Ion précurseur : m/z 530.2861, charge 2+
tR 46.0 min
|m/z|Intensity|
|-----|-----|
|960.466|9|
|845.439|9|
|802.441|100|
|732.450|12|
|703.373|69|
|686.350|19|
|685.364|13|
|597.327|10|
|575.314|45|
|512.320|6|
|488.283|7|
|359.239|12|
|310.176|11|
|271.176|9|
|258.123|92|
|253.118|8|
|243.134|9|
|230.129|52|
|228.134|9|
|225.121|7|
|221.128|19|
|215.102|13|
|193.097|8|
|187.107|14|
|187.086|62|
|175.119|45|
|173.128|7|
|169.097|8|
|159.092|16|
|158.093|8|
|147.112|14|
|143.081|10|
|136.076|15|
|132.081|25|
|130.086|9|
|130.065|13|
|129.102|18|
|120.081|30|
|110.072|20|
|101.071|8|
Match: AWVQSELAR
Confidence: probable
Mods: none
Theoretical neutral mass: 1058.5509 Da
Error: +6.4 ppm
Backbone bonds with an ion: 6 of 8
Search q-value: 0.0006
Protein match: Transcription initiation factor TFIID subunit 2 (Taf2, Q24325)
Position in protein: 385-393
Taxon: Drosophila melanogaster
Residues whose order the peaks leave open: A1-W2, L7-A8
Fragment assignments: 101.071: imm Q | 158.093: y1-NH3 | 159.092: imm W | 175.119: y1 | 228.134: internal VQ | 230.129: a2 | 243.134: internal EL | 258.123: b2 | 359.239: y3 | 488.283: y4 | 575.314: y5 | 685.364: y6-H2O | 686.350: y6-NH3 | 703.373: y6 | 802.441: y7

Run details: Species of origin: Drosophila melanogaster. Digestion protease: trypsin. MS/MS on Q Exactive, fragmentation by HCD.